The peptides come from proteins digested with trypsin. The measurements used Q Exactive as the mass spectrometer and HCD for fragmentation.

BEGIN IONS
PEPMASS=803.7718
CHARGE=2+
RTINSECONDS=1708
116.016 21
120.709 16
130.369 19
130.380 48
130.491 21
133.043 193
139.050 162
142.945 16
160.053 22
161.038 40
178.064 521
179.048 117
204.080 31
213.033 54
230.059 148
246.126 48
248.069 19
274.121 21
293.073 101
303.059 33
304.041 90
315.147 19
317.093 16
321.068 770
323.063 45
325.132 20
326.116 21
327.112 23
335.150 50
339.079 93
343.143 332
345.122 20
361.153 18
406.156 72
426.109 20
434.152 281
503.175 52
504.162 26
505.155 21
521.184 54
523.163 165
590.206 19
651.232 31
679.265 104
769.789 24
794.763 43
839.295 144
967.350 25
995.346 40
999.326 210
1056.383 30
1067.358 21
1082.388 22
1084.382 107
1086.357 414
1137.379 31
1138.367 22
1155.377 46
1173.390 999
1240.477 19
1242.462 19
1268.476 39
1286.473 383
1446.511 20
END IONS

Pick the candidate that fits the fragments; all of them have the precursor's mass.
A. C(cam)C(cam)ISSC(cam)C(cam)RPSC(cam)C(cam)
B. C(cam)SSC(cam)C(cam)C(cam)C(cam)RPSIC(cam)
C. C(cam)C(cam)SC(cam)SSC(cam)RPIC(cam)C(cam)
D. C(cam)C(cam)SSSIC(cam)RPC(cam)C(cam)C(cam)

Candidate A.

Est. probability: 0.99
Ion assignments:
mz,ion
1173.390,y9
321.068,b2
1086.357,y8
1286.473,y10
343.143,internal C(cam)IS-H2O
434.152,b3
999.326,y7
133.043,a1
523.163,y4
230.059,internal SC(cam)-H2O
839.295,y6
179.048,y1
1084.382,b8
679.265,y5
293.073,a2
339.079,y2
406.156,a3
521.184,b4
503.175,b4-H2O
246.126,internal C(cam)I-CO
1155.377,y9-H2O
794.763,precursor-H2O^2+
161.038,y1-H2O
303.059,b2-H2O
1056.383,a8
327.112,internal PSC(cam)-H2O
505.155,y4-H2O
274.121,internal C(cam)I
1067.358,b8-NH3
1446.511,y11
345.122,internal PSC(cam)
426.109,y3
248.069,internal SC(cam)
590.206,b5-H2O
361.153,internal C(cam)IS